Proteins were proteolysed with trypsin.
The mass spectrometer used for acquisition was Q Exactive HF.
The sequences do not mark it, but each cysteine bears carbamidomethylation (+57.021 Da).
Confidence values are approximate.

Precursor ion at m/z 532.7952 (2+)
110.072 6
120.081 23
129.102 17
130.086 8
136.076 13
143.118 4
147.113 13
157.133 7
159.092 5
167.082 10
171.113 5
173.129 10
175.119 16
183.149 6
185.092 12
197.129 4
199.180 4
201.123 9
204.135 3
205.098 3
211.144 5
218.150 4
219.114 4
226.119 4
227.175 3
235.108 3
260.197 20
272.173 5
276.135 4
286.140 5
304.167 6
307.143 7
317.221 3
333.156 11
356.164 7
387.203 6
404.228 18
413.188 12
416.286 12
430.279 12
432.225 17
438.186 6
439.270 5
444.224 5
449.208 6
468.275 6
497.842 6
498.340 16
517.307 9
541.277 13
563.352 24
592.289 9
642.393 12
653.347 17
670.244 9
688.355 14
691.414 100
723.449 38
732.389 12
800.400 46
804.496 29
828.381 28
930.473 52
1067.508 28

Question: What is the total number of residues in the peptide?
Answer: 10 residues in total.

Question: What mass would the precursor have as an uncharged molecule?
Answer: 1063.576 Da, the result of (m/z minus 1.00728) times 2.

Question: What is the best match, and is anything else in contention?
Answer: EMLGAFGVIK
Est. probability: 99%
Other candidates: none

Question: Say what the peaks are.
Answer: immonium F = 120.081, y1-H2O = 129.102, y1-NH3 = 130.086, y1 = 147.113, y2 = 260.197, GAF internal = 276.135, FGV internal = 304.167, GAFG internal = 333.156, b3-H2O = 356.164, b4-H2O = 413.188, y4 = 416.286, y9++ = 468.275, y5 = 563.352, y7 = 691.414, y8 = 804.496

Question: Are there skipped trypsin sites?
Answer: Missed sites: 0.